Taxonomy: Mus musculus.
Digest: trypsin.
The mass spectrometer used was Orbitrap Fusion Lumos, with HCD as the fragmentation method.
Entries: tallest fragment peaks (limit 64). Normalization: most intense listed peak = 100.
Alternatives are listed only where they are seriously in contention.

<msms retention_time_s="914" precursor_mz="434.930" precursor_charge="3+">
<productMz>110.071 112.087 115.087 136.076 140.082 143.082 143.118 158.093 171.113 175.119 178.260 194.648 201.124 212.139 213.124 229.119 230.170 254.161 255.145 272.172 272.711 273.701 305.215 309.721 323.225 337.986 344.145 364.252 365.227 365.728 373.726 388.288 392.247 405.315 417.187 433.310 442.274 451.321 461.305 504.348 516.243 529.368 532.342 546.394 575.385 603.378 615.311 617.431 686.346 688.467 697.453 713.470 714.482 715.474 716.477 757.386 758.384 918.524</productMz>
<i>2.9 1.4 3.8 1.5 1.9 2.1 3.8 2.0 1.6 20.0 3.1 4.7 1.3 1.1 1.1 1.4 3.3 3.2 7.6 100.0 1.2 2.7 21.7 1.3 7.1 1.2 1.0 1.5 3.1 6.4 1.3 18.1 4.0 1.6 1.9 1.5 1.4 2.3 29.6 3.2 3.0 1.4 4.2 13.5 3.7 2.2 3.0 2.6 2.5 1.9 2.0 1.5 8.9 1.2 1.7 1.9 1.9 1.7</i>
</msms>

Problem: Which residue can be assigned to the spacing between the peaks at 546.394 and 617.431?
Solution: Observed 71.037, residue mass 71.037, matched to alanine (A).

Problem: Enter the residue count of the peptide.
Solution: It has 9 residues.

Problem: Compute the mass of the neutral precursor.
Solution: (m/z − 1.00728) × 3 = 1301.768 Da.

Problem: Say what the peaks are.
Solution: 175.119: y1 +R; 272.172: y2 +P; 516.243: y4 +ED; 615.311: y5 +V; 686.346: y6 +A; 757.386: y7 +A; 546.394: b2 +IK[+304.2071]; 273.701: b2^2+; 617.431: b3 +A; 688.467: b4 +A; 158.093: y1-17; 254.161: y2-18; 255.145: y2-17; 529.368: b2-17; 115.087: internal AA-28; 143.082: internal AA; 143.118: internal AV-28; 171.113: internal AV; 201.124: internal VE-28; 229.119: internal VE; 344.145: internal VED; 504.348: internal K[+304.2071]A; 575.385: internal K[+304.2071]AA; 112.087: imm. R-17; 305.215: intact tag

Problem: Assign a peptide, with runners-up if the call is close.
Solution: {"IK[+304.2071]AAVEDPR": "almost certain"}

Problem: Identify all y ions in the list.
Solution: y1, y2, y4, y5, y6 and y7.

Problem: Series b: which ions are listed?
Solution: b2, b3 and b4.